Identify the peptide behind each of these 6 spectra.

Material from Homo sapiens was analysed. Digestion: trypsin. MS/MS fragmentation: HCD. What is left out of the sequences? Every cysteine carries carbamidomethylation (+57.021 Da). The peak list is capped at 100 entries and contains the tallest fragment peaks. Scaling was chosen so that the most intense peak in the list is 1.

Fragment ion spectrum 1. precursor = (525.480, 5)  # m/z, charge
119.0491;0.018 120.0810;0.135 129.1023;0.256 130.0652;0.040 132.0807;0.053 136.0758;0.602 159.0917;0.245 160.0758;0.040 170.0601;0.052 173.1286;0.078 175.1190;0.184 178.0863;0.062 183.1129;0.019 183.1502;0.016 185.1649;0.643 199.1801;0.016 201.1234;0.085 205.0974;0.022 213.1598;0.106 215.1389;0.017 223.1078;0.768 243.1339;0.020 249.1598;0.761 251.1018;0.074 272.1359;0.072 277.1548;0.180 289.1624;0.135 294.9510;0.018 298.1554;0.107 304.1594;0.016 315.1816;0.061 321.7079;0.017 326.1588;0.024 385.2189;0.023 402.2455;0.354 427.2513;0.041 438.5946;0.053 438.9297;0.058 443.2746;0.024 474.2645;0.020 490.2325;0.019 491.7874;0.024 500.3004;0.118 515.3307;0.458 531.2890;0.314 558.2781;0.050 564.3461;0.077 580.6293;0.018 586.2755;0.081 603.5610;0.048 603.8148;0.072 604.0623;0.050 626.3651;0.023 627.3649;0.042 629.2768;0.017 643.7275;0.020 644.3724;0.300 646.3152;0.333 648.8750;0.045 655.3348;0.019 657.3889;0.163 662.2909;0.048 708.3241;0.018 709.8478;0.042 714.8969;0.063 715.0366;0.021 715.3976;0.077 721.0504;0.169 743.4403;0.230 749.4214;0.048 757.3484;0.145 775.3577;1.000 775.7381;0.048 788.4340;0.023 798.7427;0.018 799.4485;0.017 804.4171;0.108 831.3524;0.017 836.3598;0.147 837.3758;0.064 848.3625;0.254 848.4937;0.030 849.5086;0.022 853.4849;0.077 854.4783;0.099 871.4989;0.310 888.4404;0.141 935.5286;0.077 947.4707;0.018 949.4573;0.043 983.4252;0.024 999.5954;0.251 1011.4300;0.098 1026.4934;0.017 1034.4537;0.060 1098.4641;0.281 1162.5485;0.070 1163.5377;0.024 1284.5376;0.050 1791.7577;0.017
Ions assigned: [(120.08, "imm F"), (136.08, "imm Y"), (159.09, "imm W"), (173.13, "internal IS-CO"), (175.12, "y1"), (183.11, "internal IS-H2O"), (185.16, "a2"), (201.12, "internal IS"), (213.16, "b2"), (215.14, "internal EI-CO"), (223.11, "internal SY-CO"), (243.13, "internal EI"), (251.10, "internal SY"), (272.14, "y2-NH3"), (289.16, "y2"), (315.18, "internal WK"), (385.22, "y3-NH3"), (402.25, "y3"), (427.25, "y7-H2O²⁺"), (438.59, "y10³⁺"), (438.93, "y10³⁺ M+1"), (443.27, "internal WKK"), (491.79, "y8-NH3²⁺"), (500.30, "y8²⁺"), (515.33, "y4"), (564.35, "y9²⁺"), (586.28, "internal WRNE"), (626.37, "y5-H2O"), (644.37, "y5"), (648.88, "y10-NH3²⁺"), (657.39, "y10²⁺"), (714.90, "y11²⁺"), (715.40, "y11²⁺ M+1"), (721.05, "y16³⁺"), (743.44, "y6"), (788.43, "y12²⁺"), (804.42, "y18³⁺"), (853.48, "y7-H2O"), (854.48, "y7-NH3"), (871.50, "y7"), (999.60, "y8")]
Possible sequences:
1. VISYWRNEFDWKKQVEILNR 99%
Theoretical neutral mass: 2622.3707 Da | Intensity explained: 54% | Taxon: Homo sapiens | Neutral mass: 2622.364 Da | Residues the ladder does not order: V1-I2, S3-Y4, W5-E8

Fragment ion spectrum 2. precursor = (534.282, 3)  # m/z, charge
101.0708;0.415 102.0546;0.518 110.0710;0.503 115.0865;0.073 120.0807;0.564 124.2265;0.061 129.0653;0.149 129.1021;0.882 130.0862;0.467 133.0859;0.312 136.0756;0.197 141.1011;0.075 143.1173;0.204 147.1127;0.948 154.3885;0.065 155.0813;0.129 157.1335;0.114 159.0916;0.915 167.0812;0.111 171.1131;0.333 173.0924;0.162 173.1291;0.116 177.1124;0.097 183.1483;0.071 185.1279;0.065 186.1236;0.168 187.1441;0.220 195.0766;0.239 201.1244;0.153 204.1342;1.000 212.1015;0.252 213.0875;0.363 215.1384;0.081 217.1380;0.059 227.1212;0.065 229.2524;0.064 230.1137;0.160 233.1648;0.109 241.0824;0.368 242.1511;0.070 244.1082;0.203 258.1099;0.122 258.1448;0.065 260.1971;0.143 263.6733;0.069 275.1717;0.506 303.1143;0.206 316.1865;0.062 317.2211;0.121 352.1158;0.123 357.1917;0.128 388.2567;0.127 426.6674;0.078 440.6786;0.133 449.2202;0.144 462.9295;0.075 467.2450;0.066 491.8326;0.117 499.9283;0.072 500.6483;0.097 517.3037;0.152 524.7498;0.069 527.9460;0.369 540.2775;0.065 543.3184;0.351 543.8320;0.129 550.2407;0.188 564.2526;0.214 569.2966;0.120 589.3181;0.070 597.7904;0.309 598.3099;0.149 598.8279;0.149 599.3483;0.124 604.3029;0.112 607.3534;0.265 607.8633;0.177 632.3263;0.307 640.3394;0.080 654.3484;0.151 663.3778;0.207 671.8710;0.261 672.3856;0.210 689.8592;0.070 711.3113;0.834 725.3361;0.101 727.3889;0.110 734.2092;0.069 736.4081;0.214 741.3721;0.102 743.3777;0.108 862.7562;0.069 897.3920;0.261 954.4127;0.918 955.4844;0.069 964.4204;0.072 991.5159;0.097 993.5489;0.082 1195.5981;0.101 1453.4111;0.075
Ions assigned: [(101.07, "a1"), (102.05, "imm E"), (129.10, "y1-H2O"), (130.09, "y1-NH3"), (147.11, "y1"), (186.12, "y2-H2O"), (204.13, "y2"), (230.11, "a2"), (241.08, "b2-NH3"), (242.15, "internal LAG"), (258.11, "b2"), (258.14, "y3-NH3"), (275.17, "y3"), (388.26, "y4"), (517.30, "y5"), (527.95, "p-H2O³⁺"), (543.32, "y10²⁺"), (597.79, "b10-H2O²⁺"), (598.83, "y11-NH3²⁺"), (607.35, "y11²⁺"), (632.33, "y6"), (671.87, "y12²⁺"), (689.86, "b12-H2O²⁺"), (727.39, "y7-H2O")]
Possible sequences:
1. QEEQARLLDELAGK picked at isotope +1 90%
Theoretical neutral mass: 1598.8264 Da | Intensity explained: 39% | Taxon: Homo sapiens | Neutral mass: 1599.824 Da (M+1 peak) | Residues the ladder does not order: Q1-E2, A5-L8

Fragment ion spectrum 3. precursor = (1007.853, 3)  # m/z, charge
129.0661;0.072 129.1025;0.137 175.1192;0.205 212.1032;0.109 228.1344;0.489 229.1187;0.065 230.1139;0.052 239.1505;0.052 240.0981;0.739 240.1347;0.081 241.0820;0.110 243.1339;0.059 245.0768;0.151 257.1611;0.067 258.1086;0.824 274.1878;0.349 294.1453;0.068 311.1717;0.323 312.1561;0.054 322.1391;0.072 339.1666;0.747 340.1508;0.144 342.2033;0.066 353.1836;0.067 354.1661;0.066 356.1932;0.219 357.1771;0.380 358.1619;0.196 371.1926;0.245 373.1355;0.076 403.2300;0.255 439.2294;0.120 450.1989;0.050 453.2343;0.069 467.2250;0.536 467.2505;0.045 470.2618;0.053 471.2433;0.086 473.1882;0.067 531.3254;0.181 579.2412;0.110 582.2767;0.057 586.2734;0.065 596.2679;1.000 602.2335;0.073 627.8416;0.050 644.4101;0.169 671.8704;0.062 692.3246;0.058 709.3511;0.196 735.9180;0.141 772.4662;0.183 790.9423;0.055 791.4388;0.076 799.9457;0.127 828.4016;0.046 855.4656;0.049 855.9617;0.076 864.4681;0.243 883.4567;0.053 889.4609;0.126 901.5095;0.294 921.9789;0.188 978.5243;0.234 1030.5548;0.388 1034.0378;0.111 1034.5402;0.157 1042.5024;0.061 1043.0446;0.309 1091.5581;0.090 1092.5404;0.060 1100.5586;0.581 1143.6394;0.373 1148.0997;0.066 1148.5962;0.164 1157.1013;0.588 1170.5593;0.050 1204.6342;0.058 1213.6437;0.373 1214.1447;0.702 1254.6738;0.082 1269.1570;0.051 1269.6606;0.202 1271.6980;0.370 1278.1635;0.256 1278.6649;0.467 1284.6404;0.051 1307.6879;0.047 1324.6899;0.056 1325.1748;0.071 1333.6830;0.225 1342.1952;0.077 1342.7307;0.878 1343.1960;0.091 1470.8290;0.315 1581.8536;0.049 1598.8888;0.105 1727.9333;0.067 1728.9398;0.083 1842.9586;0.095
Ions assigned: [(175.12, "y1"), (212.10, "a2"), (228.13, "internal QV"), (229.12, "internal LD"), (230.11, "internal QE-CO"), (240.10, "b2"), (243.13, "internal EL"), (245.08, "internal DE"), (257.16, "y2-NH3"), (258.11, "internal QE"), (274.19, "y2"), (311.17, "a3"), (322.14, "b3-NH3"), (339.17, "b3"), (340.15, "internal LDE-H2O"), (342.20, "internal LLD"), (353.18, "internal QEL-H2O"), (356.19, "internal QVQ"), (357.18, "internal VQE"), (358.16, "internal LDE"), (371.19, "internal QEL"), (373.14, "internal DEQ"), (403.23, "y3"), (439.23, "a4"), (450.20, "b4-NH3"), (467.23, "b4"), (470.26, "internal VQEL"), (471.24, "internal ELLD"), (473.19, "internal DELD"), (531.33, "y4"), (579.24, "b5-NH3"), (596.27, "b5"), (627.84, "y10-NH3²⁺"), (644.41, "y5"), (671.87, "y11²⁺"), (692.32, "b6-NH3"), (709.35, "b6"), (735.92, "y12²⁺"), (772.47, "y6"), (790.94, "y13-H2O²⁺"), (791.44, "y13-NH3²⁺"), (799.95, "y13²⁺"), (855.47, "y14-H2O²⁺"), (855.96, "y14-NH3²⁺"), (864.47, "y14²⁺"), (901.51, "y7"), (921.98, "y15²⁺"), (978.52, "y16²⁺"), (1030.55, "y8"), (1034.04, "y17-H2O²⁺"), (1034.54, "y17-NH3²⁺"), (1043.04, "y17²⁺"), (1091.56, "y18-H2O²⁺"), (1100.56, "y18²⁺"), (1143.64, "y9"), (1148.10, "y19-H2O²⁺"), (1148.60, "y19-NH3²⁺"), (1157.10, "y19²⁺"), (1204.63, "y20-H2O²⁺"), (1213.64, "y20²⁺"), (1214.14, "y20²⁺ M+1"), (1254.67, "y10-NH3"), (1269.16, "y21-H2O²⁺"), (1269.66, "y21-NH3²⁺"), (1271.70, "y10"), (1278.16, "y21²⁺"), (1278.66, "y21²⁺ M+1"), (1333.68, "y22-NH3²⁺"), (1342.20, "y22²⁺"), (1342.73, "y11"), (1470.83, "y12"), (1581.85, "y13-NH3"), (1598.89, "y13"), (1727.93, "y14"), (1728.94, "y14 M+1"), (1842.96, "y15")]
Possible sequences:
1. [Gln->pyro-Glu]-QQVQELLDELDEQKAQLEEQLKEVR 99%
Theoretical neutral mass: 3020.5302 Da | Intensity explained: 91% | Taxon: Homo sapiens | Neutral mass: 3020.537 Da | Residues the ladder does not order: Q1-Q2

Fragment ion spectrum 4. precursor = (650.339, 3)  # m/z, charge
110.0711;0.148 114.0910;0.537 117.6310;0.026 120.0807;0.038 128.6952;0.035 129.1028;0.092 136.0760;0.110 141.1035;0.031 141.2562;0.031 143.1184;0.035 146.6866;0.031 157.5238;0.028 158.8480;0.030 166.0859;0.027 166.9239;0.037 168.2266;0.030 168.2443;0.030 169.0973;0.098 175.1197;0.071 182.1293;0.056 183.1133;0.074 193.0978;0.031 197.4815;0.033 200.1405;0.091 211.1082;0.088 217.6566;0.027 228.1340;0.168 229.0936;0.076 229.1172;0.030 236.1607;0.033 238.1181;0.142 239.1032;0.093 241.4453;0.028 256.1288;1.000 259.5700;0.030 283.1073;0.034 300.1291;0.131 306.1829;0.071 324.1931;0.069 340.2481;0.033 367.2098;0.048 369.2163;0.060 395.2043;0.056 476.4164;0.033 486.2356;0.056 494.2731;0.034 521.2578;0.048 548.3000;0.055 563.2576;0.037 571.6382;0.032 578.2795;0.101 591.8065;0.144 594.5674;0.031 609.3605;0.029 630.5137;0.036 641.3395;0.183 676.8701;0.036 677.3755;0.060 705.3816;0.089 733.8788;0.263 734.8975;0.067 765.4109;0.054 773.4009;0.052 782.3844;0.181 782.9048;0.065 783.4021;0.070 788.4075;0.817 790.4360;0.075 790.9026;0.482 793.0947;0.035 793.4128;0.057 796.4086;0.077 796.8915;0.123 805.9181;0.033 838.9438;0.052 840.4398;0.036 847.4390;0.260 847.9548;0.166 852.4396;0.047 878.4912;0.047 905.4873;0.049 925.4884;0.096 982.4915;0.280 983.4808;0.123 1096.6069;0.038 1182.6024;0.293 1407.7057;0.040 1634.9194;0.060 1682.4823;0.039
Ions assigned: [(110.07, "imm H"), (114.09, "a1"), (175.12, "y1"), (228.13, "a2"), (229.09, "internal NGG"), (238.12, "b2-H2O"), (239.10, "b2-NH3"), (256.13, "b2"), (300.13, "internal NGGA"), (369.22, "b3"), (395.20, "internal SLGH"), (486.24, "internal PIGMS"), (521.26, "y5"), (548.30, "y11²⁺"), (578.28, "y6"), (591.81, "y12²⁺"), (641.34, "y13²⁺"), (676.87, "y14²⁺"), (677.38, "b14-H2O²⁺"), (705.38, "y15²⁺"), (733.88, "y16²⁺"), (782.38, "y17-NH3²⁺"), (788.41, "y8"), (790.90, "y17²⁺"), (838.94, "y18-NH3²⁺"), (847.44, "y18²⁺"), (852.44, "b18²⁺"), (982.49, "y10"), (1182.60, "y12")]
Possible sequences:
1. [Acetyl]-VNINGGAVSLGHPIGMSGAR 99%
Theoretical neutral mass: 1947.9949 Da | Intensity explained: 66% | Taxon: Homo sapiens | Neutral mass: 1947.995 Da | Residues the ladder does not order: V1-N2, G11-H12, P13-I14, M16-G18

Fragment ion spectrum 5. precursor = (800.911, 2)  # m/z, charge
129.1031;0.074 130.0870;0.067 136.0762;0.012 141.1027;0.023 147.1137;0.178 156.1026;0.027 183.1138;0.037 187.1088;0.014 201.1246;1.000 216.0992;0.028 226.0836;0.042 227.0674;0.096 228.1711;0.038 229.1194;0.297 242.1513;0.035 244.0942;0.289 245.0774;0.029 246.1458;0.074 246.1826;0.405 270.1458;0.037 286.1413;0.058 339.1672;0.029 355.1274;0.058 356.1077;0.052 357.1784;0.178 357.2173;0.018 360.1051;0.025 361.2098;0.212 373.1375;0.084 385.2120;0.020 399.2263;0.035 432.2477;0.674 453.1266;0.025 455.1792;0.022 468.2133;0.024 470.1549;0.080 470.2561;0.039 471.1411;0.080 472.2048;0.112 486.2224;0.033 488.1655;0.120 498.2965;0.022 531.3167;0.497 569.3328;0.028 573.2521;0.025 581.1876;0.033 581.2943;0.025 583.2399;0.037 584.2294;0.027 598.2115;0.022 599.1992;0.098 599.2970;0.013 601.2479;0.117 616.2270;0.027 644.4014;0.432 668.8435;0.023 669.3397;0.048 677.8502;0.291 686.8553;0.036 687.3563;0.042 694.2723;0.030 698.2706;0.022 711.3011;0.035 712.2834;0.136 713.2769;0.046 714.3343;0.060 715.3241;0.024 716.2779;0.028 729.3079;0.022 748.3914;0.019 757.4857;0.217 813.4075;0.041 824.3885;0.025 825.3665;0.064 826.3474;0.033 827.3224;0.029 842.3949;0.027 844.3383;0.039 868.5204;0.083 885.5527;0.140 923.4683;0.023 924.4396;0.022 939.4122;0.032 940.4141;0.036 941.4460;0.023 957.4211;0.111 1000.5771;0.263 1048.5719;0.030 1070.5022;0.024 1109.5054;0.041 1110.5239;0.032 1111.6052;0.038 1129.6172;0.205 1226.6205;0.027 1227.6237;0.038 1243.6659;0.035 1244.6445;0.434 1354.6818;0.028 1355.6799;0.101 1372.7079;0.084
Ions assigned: [(129.10, "y1-H2O"), (130.09, "y1-NH3"), (147.11, "y1"), (201.12, "a2"), (216.10, "internal QD-CO"), (227.07, "internal DE-H2O"), (228.17, "y2-H2O"), (229.12, "b2"), (242.15, "internal IQ"), (244.09, "internal QD"), (245.08, "internal DE"), (246.18, "y2"), (286.14, "internal VAD"), (339.17, "b3-H2O"), (355.13, "internal QDE-H2O"), (357.18, "b3"), (360.11, "internal DEN[Deamidated]"), (361.21, "y3"), (373.14, "internal QDE"), (385.21, "internal VADV"), (399.23, "internal LVAD"), (432.25, "y4"), (455.18, "b4-NH3"), (472.20, "b4"), (486.22, "internal IQDE"), (488.17, "internal QDEN[Deamidated]"), (531.32, "y5"), (573.25, "a5"), (583.24, "b5-H2O"), (601.25, "b5"), (644.40, "y6"), (677.85, "y12-H2O²⁺"), (686.86, "y12²⁺"), (687.36, "y12²⁺ M+1"), (698.27, "b6-H2O"), (716.28, "b6"), (757.49, "y7"), (844.34, "b7"), (868.52, "y8-NH3"), (885.55, "y8"), (939.41, "b8-H2O"), (940.41, "b8-H2O M+1"), (957.42, "b8"), (1000.58, "y9"), (1070.50, "b9"), (1111.61, "y10-H2O"), (1129.62, "y10"), (1227.62, "y11-NH3"), (1244.64, "y11"), (1354.68, "y12-H2O"), (1355.68, "y12-NH3"), (1372.71, "y12")]
Possible sequences:
1. DIQDEN[Deamidated]QLLVADVK 99%
Theoretical neutral mass: 1599.7992 Da | Intensity explained: 81% | Taxon: Homo sapiens | Neutral mass: 1599.807 Da | Residues the ladder does not order: D1-I2

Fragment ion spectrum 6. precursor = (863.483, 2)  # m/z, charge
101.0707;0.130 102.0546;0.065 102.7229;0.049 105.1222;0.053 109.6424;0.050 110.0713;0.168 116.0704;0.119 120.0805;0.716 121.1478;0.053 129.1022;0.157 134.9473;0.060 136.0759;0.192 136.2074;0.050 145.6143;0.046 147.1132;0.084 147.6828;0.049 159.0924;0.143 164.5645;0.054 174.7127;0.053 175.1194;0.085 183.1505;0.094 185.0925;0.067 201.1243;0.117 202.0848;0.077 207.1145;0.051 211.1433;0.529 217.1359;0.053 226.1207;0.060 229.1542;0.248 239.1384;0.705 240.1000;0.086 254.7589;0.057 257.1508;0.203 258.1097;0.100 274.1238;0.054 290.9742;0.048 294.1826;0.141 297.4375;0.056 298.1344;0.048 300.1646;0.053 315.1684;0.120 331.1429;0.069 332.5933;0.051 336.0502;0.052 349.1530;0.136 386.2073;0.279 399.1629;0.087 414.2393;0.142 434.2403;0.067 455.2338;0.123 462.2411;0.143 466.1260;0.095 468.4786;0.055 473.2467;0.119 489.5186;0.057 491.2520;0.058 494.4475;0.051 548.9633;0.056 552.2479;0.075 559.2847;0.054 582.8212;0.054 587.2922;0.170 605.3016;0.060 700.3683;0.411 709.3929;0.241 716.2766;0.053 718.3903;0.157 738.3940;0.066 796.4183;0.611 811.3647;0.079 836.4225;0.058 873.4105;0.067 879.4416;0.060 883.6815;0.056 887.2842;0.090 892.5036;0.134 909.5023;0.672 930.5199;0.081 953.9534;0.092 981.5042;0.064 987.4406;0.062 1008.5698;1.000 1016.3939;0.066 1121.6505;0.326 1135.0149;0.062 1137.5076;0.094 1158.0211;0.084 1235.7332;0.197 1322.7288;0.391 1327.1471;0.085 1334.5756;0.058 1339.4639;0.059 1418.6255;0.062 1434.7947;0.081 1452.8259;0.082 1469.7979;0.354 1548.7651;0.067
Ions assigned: [(116.07, "a1"), (120.08, "imm F"), (129.10, "y1-H2O"), (147.11, "y1"), (201.12, "internal LS"), (229.15, "a2"), (239.14, "b2-H2O"), (257.15, "b2"), (294.18, "y2"), (315.17, "internal SNI"), (331.14, "internal FSN-H2O"), (349.15, "internal FSN"), (386.21, "b3-H2O"), (473.25, "b4-H2O"), (491.25, "b4"), (587.29, "b5-H2O"), (605.30, "b5"), (700.37, "b6-H2O"), (709.39, "y7"), (718.39, "b6"), (796.42, "y8"), (909.50, "y9"), (930.52, "b8"), (1008.57, "y10"), (1121.65, "y11"), (1322.73, "y13"), (1469.80, "y14")]
Possible sequences:
1. [Acetyl]-TLFSNIVLSGGSTLFK 90%
Theoretical neutral mass: 1724.9349 Da | Intensity explained: 57% | Taxon: Homo sapiens | Neutral mass: 1724.951 Da | Residues the ladder does not order: T1-L2, G10-L14